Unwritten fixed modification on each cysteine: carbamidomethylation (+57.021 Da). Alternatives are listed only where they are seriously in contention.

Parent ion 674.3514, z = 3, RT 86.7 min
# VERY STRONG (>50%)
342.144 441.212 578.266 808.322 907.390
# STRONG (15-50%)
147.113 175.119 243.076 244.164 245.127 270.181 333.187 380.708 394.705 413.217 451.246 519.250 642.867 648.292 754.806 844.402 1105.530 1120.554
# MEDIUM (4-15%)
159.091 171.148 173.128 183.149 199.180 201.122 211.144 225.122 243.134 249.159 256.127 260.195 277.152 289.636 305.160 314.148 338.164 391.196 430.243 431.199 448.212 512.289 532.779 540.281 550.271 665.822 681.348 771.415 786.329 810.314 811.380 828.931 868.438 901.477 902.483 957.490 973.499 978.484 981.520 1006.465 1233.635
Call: (+26.02)-REEHPLLYLYYEELK (very likely, 85%)
Monoisotopic mass: 2020.0306 Da | Precursor error: +0.9 ppm | Matched intensity: 27% | Cleavages seen: 10 of 14 | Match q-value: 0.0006 | From protein: Sulfotransferase 1B1 (Sult1b1, Q9QWG7) | Residues whose order the peaks leave open: R1-E3, Y11-E13
Annotation: y1 +K = 147.113, y2 +L = 260.195, y5 +YEE = 681.348, y6 +Y = 844.402, y7 +L = 957.490, y8 +Y = 1120.554, y9 +L = 1233.635, b3 +(+26.02)-REE = 441.212, b4 +H = 578.266, b4++ = 289.636, b5++ +P = 338.164, b6++ +L = 394.705, b7 +L = 901.477, b7++ = 451.246, b8++ +Y = 532.779, a3 = 413.217, a4 = 550.271

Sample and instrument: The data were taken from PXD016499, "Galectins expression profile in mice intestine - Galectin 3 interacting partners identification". The sample under study is from Mus musculus. Proteins were subjected to digestion with trypsin. Peptides were fragmented with HCD.